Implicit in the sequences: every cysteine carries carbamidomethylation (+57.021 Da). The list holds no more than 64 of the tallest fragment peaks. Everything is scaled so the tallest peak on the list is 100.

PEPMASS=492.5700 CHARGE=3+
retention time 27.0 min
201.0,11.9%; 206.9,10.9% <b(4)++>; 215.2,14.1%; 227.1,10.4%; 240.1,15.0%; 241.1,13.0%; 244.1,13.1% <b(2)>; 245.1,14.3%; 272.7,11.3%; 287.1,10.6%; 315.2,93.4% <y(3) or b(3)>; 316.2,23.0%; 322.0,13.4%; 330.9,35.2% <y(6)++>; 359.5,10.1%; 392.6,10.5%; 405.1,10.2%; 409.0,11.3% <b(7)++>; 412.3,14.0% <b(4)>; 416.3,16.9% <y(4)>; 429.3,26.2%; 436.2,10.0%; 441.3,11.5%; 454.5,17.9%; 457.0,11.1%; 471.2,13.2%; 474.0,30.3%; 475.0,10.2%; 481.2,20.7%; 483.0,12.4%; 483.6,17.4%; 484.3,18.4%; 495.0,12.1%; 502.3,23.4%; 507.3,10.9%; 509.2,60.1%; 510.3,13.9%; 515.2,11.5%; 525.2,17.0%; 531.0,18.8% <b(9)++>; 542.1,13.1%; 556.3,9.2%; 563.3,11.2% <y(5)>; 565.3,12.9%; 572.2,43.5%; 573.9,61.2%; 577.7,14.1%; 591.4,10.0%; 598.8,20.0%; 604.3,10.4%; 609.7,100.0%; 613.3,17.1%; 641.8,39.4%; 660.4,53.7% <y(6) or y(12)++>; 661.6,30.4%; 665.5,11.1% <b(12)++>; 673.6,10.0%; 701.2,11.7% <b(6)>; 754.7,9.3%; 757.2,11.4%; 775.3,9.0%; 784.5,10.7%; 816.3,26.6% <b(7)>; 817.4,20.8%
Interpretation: RSAPCEDPFTPAK, 0.99
PTMs: only the fixed ones
Elemental formula: C63H98N18O21S
Theoretical neutral mass: 1474.6875 Da
Error: +0.5 ppm
Bonds covered: 7 of 12
Source protein: Nuclear pore complex protein Nup153 (Nup153, E9Q3G8)
Residues: 585-597
Taxon: Mus musculus
Precursor neutral mass: 1474.688 Da
Residues whose order the peaks leave open: R1-S2, A3-P4, C5-E6, T10-A12

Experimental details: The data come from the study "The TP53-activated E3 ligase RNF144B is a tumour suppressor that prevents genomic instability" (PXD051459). The sample was taken from Mus musculus. Conditions of this sample: material: oncogene-expressing (E1A, HRas G12V) mouse embryonic fibroblasts; genotype: Rnf144b knockdown (shRNA); medium: DMEM with 10% FBS. Proteins were digested with trypsin. Fragmentation was carried out by HCD, with Orbitrap Eclipse as the instrument. MS2 resolution: low (0.5 m/z tolerance).